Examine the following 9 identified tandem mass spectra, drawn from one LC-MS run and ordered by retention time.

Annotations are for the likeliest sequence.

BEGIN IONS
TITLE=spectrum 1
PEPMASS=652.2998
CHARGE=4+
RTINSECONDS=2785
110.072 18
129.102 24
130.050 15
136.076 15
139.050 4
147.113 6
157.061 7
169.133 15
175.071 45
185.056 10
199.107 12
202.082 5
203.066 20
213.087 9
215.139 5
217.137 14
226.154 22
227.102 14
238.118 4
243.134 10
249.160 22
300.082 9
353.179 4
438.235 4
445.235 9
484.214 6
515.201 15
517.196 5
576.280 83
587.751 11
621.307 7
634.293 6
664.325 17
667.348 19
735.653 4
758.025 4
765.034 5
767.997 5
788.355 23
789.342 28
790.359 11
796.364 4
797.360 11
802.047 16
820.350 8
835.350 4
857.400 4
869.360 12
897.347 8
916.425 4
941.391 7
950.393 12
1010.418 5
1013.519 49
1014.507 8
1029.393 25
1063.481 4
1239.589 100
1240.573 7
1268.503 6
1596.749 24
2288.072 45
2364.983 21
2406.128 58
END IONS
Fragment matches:
- y(1) +K, 147.113
- y(5), 576.280
- y(7) +PD, 788.355
- y(9) +PK, 1013.519
- y(11) +PE, 1239.589
- y(15), 1596.749
- y(24)^3, 802.047
- b(2) +DS, 203.066
- b(10), 897.347
- b(11) +L, 1010.418
- b(14) +GSN, 1268.503
- y(1)-H2O, 129.102
- y(15)-NH3^2, 790.359
- b(2)-H2O, 185.056
- b(3)-H2O, 300.082
- a(2), 175.071
- PE-CO internal, 199.107
- SN internal, 202.082
- PD internal, 213.087
- PK internal, 226.154
- PE internal, 227.102
- PKPD internal, 438.235
- PEPKPD internal, 664.325
- imm(H), 110.072
Likeliest peptide: DSDSGPHGSGLGSNVPEPKPDPC[Carbamidomethyl]ATK
Reliability: 90%
Matched intensity: 53% | Stretches of unproven order: D1-S2, D3-G10, G12-N14, P16-E17, P18-K19, P20-D21, P22-T25

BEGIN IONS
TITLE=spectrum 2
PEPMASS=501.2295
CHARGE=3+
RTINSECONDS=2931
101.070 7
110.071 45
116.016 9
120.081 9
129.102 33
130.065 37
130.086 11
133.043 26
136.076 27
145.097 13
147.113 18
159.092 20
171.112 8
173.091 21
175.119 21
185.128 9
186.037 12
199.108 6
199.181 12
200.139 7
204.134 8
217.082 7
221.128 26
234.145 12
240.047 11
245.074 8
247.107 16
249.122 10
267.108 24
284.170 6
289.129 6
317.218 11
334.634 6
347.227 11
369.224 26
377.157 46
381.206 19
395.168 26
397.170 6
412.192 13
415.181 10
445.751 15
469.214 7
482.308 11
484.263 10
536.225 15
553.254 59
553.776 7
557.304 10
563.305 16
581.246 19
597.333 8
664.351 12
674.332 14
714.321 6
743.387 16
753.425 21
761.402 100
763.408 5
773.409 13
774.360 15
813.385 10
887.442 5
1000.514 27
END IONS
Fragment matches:
- y(1) +K, 147.113
- y(2) +S, 234.145
- y(3) +L, 347.227
- y(5) +SE, 563.305
- y(6) +T, 664.351
- y(7) +P, 761.402
- y(7)^2, 381.206
- b(2) +HE, 267.108
- b(3) +Q, 395.168
- b(4) +W, 581.246
- y(1)-H2O, 129.102
- y(1)-NH3, 130.086
- y(7)-H2O, 743.387
- b(3)-H2O, 377.157
- a(4), 553.254
- PTSE internal, 415.181
- imm(Q), 101.070
- imm(H), 110.071
- imm(C(cam)), 133.043
- imm(W), 159.092
Likeliest peptide: HEQWC[Carbamidomethyl]PTSELSK
Reliability: 99%
Matched intensity: 49% | Stretches of unproven order: H1-E2, S8-E9

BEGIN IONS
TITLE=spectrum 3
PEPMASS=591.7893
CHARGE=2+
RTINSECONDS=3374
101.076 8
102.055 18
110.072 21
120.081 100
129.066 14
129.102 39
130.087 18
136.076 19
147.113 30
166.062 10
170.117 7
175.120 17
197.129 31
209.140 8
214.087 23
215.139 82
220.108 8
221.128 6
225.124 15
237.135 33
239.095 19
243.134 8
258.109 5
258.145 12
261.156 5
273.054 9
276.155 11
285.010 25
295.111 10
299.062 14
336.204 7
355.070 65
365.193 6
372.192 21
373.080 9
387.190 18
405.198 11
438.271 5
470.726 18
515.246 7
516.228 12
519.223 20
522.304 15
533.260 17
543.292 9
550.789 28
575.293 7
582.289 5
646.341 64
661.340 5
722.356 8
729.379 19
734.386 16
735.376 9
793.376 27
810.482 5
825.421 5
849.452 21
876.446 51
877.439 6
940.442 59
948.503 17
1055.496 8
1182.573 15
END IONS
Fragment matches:
- y(1) +K, 147.113
- y(2) +E, 276.155
- y(3) +E, 405.198
- y(4) +Q, 533.260
- y(5) +L, 646.341
- y(6) +M[Oxidation], 793.376
- y(7) +F, 940.442
- y(7)^2, 470.726
- b(2) +EI, 243.134
- y(1)-H2O, 129.102
- y(1)-NH3, 130.087
- y(2)-H2O, 258.145
- y(3)-H2O, 387.190
- y(4)-H2O, 515.246
- y(4)-NH3, 516.228
- y(6)-CH4SO, 729.379
- y(7)-CH4SO, 876.446
- b(2)-H2O, 225.124
- b(3)-H2O, 372.192
- b(4)-H2O, 519.223
- a(1), 102.055
- a(2), 215.139
- precursor, 1182.573
- QE internal, 258.109
- FM[Oxidation] internal, 295.111
- imm(F), 120.081
Likeliest peptide: EIFM[Oxidation]LQEEK
Reliability: 99%
Matched intensity: 57% | Stretches of unproven order: E1-I2

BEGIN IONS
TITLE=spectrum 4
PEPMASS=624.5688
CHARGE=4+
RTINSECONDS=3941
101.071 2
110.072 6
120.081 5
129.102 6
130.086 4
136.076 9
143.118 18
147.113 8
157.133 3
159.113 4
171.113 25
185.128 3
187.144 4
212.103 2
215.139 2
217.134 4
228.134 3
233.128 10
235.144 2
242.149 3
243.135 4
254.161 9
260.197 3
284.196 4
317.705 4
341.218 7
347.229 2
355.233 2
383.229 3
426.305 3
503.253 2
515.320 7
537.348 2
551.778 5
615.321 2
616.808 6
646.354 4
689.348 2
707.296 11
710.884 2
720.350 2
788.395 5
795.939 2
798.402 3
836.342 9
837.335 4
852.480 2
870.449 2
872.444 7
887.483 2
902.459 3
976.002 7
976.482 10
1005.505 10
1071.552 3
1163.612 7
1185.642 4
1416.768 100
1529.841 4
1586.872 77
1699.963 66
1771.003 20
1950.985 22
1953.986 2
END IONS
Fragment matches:
- y(1) +K, 147.113
- y(2) +L, 260.197
- y(5) +HYC[Carbamidomethyl], 720.350
- y(15)^2, 870.449
- y(17) +PN, 1950.985
- y(17)^2, 976.002
- b(2) +VA, 171.113
- y(1)-H2O, 129.102
- y(1)-NH3, 130.086
- a(2), 143.118
- imm(Q), 101.071
- imm(H), 110.072
- imm(Y), 136.076
Likeliest peptide: VANPYPNVDAHSGVLLQHYC[Carbamidomethyl]LK
Reliability: 90%
Matched intensity: 20% | Stretches of unproven order: V1-A2, N3-Y5, P6-N7, V8-Q17, H18-C20
Probably co-isolated: VALGIPRPPPPEMPASLK (3+, m/z 624.03): b(3) 284.196, b(4) 341.218, y(3) 347.229, y(5) 515.320, y(11) 1163.612, y(13) 1416.768, y(14) 1529.841, y(15) 1586.872, y(16) 1699.963, y(17) 1771.003

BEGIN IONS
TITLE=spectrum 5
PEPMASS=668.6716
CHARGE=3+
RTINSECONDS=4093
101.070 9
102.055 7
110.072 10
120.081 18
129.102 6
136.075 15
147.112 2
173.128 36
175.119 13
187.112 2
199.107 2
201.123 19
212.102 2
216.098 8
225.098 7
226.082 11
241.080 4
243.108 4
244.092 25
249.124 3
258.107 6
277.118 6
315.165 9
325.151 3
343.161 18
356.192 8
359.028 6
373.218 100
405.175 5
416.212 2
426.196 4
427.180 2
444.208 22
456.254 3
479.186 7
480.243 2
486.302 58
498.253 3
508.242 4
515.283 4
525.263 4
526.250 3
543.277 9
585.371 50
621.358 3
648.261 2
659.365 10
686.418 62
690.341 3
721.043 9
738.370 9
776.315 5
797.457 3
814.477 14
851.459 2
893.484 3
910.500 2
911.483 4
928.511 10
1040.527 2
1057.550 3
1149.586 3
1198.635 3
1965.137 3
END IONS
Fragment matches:
- y(1) +R, 175.119
- y(3) +PT, 373.218
- y(3)^2, 187.112
- y(4) +I, 486.302
- y(5) +V, 585.371
- y(6) +T, 686.418
- y(7) +Q, 814.477
- y(8) +N, 928.511
- y(9) +E, 1057.550
- b(2) +SL, 201.123
- b(3) +N, 315.165
- b(4) +E, 444.208
- b(5) +V, 543.277
- b(6) +F, 690.341
- y(3)-NH3, 356.192
- y(7)-NH3, 797.457
- y(8)-H2O, 910.500
- y(8)-NH3, 911.483
- y(8)-NH3^2, 456.254
- y(9)-NH3, 1040.527
- b(4)-H2O, 426.196
- b(4)-NH3, 427.180
- b(5)-H2O, 525.263
- b(5)-NH3, 526.250
- a(2), 173.128
- a(4), 416.212
- a(5), 515.283
- PT internal, 199.107
- NE-CO internal, 216.098
- NE-H2O internal, 226.082
- NQ internal, 243.108
- NE internal, 244.092
- FE-CO internal, 249.124
- EQ internal, 258.107
- FE internal, 277.118
- NEV-H2O internal, 325.151
- NEV internal, 343.161
- FEQ internal, 405.175
- imm(Q), 101.070
- imm(E), 102.055
- imm(F), 120.081
Likeliest peptide: SLNEVFEQENQTVIPTR
Reliability: 99%
Matched intensity: 82% | Stretches of unproven order: S1-L2, E7-Q8, P15-T16

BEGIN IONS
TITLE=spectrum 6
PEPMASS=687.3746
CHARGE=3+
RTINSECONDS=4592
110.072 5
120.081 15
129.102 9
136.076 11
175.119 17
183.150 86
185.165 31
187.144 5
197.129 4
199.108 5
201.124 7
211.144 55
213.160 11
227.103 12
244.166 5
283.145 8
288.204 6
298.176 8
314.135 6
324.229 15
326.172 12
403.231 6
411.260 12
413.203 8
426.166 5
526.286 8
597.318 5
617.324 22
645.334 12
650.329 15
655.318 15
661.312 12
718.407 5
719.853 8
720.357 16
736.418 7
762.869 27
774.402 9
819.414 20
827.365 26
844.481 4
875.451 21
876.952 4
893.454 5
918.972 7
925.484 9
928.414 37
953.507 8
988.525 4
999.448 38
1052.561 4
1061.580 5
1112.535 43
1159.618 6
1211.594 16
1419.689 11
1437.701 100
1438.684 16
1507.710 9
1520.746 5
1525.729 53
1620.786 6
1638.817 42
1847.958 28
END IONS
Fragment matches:
- y(1) +R, 175.119
- y(3) +LD, 403.231
- y(5) +HD, 655.318
- y(7) +GD, 827.365
- y(8) +T, 928.414
- y(9) +A, 999.448
- y(10) +L, 1112.535
- y(11) +V, 1211.594
- y(13) +PE, 1437.701
- y(14)^2 +S, 762.869
- y(15)^2 +I, 819.414
- y(17) +PI, 1847.958
- b(2) +LV, 213.160
- y(13)-H2O, 1419.689
- y(14)-NH3, 1507.710
- y(15)-NH3, 1620.786
- a(2), 185.165
- PI-CO internal, 183.150
- VP internal, 197.129
- PE-CO internal, 199.108
- IS internal, 201.124
- PI internal, 211.144
- PE internal, 227.103
- ISP internal, 298.176
- SPE internal, 314.135
- PII internal, 324.229
- PEV internal, 326.172
- PIIS internal, 411.260
- SPEV internal, 413.203
- imm(H), 110.072
Likeliest peptide: LVPIISPEVLATGDHDLDR
Reliability: 99%
Matched intensity: 64% | Stretches of unproven order: L1-V2, P3-I4, P7-E8, G13-D14, H15-D16, L17-D18

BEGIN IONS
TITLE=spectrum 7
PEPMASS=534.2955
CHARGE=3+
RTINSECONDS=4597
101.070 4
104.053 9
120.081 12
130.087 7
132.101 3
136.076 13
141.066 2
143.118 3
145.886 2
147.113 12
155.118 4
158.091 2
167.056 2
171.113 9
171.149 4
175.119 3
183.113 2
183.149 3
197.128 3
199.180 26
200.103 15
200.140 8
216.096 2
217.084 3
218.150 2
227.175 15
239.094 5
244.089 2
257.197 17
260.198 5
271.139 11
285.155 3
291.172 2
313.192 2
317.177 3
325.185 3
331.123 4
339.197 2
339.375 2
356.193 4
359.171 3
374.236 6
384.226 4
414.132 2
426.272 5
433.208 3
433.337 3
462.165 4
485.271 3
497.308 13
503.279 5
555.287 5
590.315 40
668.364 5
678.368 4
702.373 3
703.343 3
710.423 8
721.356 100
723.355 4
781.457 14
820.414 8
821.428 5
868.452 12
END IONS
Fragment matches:
- y(1) +K, 147.113
- y(2) +L, 260.198
- y(3) +N, 374.236
- y(4) +E, 503.279
- y(5) +S, 590.315
- y(6) +M, 721.356
- b(2) +LI, 227.175
- b(4) +AQ, 426.272
- b(5) +A, 497.308
- b(7) +VN, 710.423
- b(8) +A, 781.457
- y(1)-NH3, 130.087
- y(4)-H2O, 485.271
- y(6)-H2O, 703.343
- a(2), 199.180
- AV-CO internal, 143.118
- AV internal, 171.113
- AQ internal, 200.103
- SE internal, 217.084
- AQA internal, 271.139
- AVN internal, 285.155
- SEN internal, 331.123
- AVNA internal, 356.193
- IAQA internal, 384.226
- MSEN internal, 462.165
- imm(Q), 101.070
- imm(M), 104.053
Likeliest peptide: LIAQAVNAVMSENLK
Reliability: 99%
Matched intensity: 67% | Stretches of unproven order: A3-Q4, V6-N7

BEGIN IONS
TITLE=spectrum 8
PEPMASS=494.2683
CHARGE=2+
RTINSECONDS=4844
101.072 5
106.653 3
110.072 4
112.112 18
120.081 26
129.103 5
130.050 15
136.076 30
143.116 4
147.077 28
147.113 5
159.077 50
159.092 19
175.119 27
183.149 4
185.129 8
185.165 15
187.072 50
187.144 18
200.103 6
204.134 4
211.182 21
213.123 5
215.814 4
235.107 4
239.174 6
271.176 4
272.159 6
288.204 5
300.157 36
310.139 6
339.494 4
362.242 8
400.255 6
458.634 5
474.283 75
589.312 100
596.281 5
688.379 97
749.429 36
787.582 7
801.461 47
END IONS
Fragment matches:
- y(1) +R, 175.119
- y(2) +L, 288.204
- y(3) +W, 474.283
- y(4) +D, 589.312
- y(5) +V, 688.379
- y(6) +L, 801.461
- b(2) +DA, 187.072
- b(3) +L, 300.157
- y(2)-NH3, 271.176
- a(2), 159.077
- a(3), 272.159
- AL internal, 185.129
- imm(W), 159.092
Likeliest peptide: DALVDWLR
Reliability: 99%
Matched intensity: 63% | Stretches of unproven order: D1-A2

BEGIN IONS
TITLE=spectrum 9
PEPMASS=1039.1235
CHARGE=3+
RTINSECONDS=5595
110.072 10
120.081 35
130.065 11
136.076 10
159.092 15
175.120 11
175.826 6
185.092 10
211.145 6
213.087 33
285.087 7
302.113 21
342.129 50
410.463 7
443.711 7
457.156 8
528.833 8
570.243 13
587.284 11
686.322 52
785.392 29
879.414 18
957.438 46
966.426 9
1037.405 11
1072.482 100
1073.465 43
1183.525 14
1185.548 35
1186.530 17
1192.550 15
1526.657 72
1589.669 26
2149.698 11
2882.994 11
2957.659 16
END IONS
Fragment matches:
- y(1) +R, 175.120
- y(5), 686.322
- y(6) +V, 785.392
- y(8) +GD, 957.438
- y(9) +D, 1072.482
- y(10) +I, 1185.548
- y(13) +PDE, 1526.657
- b(2) +WD, 302.113
- b(9), 1183.525
- b(13), 1589.669
- DP-CO internal, 185.092
- DP internal, 213.087
- PDE internal, 342.129
- DPDE internal, 457.156
- imm(H), 110.072
- imm(F), 120.081
- imm(Y), 136.076
- imm(W), 159.092
Likeliest peptide: WDLWMHSQVGSFDPDEIDGDVSNFYR
Reliability: 90%
Matched intensity: 72% | Stretches of unproven order: W1-D2, L3-V9, G10-D13, P14-E16, G19-D20, S22-Y25

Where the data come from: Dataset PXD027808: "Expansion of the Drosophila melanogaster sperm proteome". Organism of origin: Drosophila melanogaster. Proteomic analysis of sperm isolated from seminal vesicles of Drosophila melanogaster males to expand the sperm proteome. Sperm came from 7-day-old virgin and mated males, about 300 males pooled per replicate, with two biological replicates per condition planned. Recorded for this sample: strain: w1118; material: sperm from seminal vesicles; time: 7 days old; medium: cornmeal medium. Proteins were digested with trypsin. The peptides were measured on Q Exactive.